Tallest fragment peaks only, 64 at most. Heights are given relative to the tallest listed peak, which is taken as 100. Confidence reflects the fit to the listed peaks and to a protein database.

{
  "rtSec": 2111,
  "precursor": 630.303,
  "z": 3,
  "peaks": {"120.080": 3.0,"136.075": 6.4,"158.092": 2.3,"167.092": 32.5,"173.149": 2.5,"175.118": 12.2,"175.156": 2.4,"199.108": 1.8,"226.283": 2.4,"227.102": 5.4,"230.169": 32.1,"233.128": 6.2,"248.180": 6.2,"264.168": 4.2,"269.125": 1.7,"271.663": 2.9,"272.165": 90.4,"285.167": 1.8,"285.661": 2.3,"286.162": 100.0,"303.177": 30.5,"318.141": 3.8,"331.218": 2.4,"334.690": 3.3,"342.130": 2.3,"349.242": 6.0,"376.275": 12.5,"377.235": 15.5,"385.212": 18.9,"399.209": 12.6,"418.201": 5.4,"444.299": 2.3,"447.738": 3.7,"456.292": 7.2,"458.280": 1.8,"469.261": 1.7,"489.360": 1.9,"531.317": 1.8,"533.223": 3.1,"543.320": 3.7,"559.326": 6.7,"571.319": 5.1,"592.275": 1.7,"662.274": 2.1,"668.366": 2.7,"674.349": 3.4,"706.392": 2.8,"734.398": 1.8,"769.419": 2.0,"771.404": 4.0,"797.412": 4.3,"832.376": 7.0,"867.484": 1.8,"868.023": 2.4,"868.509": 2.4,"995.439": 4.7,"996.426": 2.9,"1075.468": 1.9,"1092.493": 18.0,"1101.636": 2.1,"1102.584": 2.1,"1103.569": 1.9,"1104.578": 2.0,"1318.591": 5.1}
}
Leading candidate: [TMT6plex]-FH[Carbamidomethyl]PEPYGLEDDQR, probable
Molecular formula: C81[13C]4H122N21[15N]O27; Matched intensity: 56%; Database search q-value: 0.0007; Neutral mass: 1887.887 Da; Order not shown by the fragments: G7-L8
Peak annotations: 286.16 b2++, 230.17 cleaved tag, 303.18 y2, 1092.49 y9, 377.24 b1, 399.21 b4++, 175.12 y1, 832.38 y7, 136.08 imm Y, 349.24 a1, 227.10 int. PE, 418.20 y3, 1318.59 y11, 571.32 b2, 995.44 y8, 797.41 b4, 318.14 int. PYG, 543.32 a2, 447.74 b5++, 334.69 b3++, 533.22 y4, 120.08 imm F, 668.37 b3, 158.09 y1-NH3, 662.27 y5, 769.42 a4, 1075.47 y9-NH3, 199.11 int. PE-CO, 285.17 y2-H2O

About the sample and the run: This one is from Homo sapiens. Conditions of this sample: strain: SaOS-2; material: osteosarcoma cells; tmt mix: MST4 overexpression and empty vector control, three replicates each. Digested with trypsin. Peptides were fragmented with HCD and the spectra were recorded on Orbitrap Fusion.